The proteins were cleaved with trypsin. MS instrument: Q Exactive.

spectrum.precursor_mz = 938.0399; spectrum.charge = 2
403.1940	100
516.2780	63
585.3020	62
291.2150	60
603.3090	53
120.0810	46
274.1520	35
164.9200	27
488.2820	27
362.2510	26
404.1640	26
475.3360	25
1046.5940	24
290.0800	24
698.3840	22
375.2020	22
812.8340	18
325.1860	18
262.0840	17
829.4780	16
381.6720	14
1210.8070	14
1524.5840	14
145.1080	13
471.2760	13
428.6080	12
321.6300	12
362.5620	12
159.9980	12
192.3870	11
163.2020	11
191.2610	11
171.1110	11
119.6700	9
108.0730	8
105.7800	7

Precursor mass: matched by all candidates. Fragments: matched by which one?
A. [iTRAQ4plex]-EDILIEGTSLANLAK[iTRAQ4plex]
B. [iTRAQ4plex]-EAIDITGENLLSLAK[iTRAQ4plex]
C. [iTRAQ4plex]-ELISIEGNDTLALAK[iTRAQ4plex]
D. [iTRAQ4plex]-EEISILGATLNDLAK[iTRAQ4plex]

[iTRAQ4plex]-EEISILGATLNDLAK[iTRAQ4plex] (D). Series b and y, matched ions: 4 for A, 4 for B, 6 for C and 9 for D.

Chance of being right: 0.99
Annotated peaks: 145.1080 [cleaved tag], 171.1110 [LG internal], 274.1520 [b1], 291.2150 [y1], 362.2510 [y2], 375.2020 [a2], 403.1940 [b2], 475.3360 [y3], 488.2820 [a3], 516.2780 [b3], 585.3020 [b4-H2O], 603.3090 [b4], 698.3840 [b5-H2O], 829.4780 [b6], 1046.5940 [y9]